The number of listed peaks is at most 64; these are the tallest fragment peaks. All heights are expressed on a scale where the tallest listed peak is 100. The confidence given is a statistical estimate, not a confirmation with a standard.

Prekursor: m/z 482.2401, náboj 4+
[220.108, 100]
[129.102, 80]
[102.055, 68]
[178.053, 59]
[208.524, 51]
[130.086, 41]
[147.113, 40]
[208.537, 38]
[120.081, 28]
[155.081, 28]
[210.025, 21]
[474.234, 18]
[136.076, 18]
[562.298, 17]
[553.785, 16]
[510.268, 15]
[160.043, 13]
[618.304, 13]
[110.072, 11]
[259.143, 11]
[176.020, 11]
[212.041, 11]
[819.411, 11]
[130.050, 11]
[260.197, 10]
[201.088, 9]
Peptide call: KFTNAEESSIC[+57.0215]RDQLK [0.90]
Chemical formula: C80H132N24O29S | Monoisotopic mass: 1924.9313 Da | Error: +0.0 ppm | Bonds covered: 7 of 15 | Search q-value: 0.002 | Order taken from the database: K1-A5, S9-I10, C11-Q14
Ion assignments: imm E 102.06, imm F 120.08, y1-H2O 129.10, y1-NH3 130.09, y1 147.11, b2-NH3 259.14, y2 260.20, b4-NH3 474.23, y8²⁺ 510.27, y9²⁺ 553.79, b5 562.30, y10²⁺ 618.30, y6 819.41

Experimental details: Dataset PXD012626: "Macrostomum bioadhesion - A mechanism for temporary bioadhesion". Species sampled: Macrostomum lignano. Experimental condition: strain: DV1; material: adhesive footprints. Digestion was done with trypsin. The fragmentation method was HCD, and the measurements were made on Q Exactive.